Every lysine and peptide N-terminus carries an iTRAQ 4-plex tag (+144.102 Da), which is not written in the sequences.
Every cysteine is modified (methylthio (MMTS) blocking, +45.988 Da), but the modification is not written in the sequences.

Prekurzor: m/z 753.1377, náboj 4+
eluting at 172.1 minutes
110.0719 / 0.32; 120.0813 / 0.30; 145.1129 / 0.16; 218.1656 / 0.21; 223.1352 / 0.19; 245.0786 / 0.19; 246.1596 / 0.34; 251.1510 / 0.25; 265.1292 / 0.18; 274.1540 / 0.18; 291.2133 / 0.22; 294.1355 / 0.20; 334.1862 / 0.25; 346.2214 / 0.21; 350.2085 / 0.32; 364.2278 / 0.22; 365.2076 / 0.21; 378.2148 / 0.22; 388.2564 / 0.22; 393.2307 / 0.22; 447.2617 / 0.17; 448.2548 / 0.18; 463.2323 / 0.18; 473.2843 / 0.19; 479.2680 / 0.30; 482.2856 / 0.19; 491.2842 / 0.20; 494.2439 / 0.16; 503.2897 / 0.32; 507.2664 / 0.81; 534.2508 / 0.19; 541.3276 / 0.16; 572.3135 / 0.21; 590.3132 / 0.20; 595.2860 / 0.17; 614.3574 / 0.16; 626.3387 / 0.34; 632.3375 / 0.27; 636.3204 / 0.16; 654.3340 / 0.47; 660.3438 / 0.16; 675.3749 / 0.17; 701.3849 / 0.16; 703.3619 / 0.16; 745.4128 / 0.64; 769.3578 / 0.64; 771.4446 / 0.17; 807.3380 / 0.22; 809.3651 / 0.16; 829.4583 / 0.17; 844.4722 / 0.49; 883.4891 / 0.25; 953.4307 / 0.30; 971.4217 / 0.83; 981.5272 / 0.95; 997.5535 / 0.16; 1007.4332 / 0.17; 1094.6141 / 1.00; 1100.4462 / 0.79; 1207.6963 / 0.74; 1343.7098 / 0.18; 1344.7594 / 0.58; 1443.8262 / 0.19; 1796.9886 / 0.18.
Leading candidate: TFNFDSDEIAANPVHLLHVLETQVR (prob. 99%)
Chemical formula: C132[13C]3H209N36[15N]O41; Share of listed intensity explained: 62%; Neutral mass: 3008.522 Da
Ion assignments:
1094.6141  y9
981.5272  y8
971.4217  b7
507.2664  b3
1100.4462  b8
1207.6963  y10
745.4128  y6
769.3578  b5
1344.7594  y11
844.4722  y7
654.3340  b4
246.1596  b1
626.3387  a4
503.2897  y4
110.0719  Imm-H
479.2680  a3
120.0813  Imm-F
953.4307  b7-H2O
632.3375  y5
334.1862  internal-PVH
393.2307  b2
218.1656  a1
491.2842  y8^2+
1443.8262  y12
1796.9886  y16
636.3204  b4-H2O

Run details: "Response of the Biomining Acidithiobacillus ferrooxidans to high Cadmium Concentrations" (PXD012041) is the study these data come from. Biological source: Acidithiobacillus ferrooxidans ATCC 53993. Sample details: strain: ATCC 53993; material: cells; itraq mix: control (114), adapted to 100 mM CdSO4 (115), 60 min shock in 75 mM CdSO4 (116). Protease used: trypsin. The spectra were recorded on TripleTOF 5600.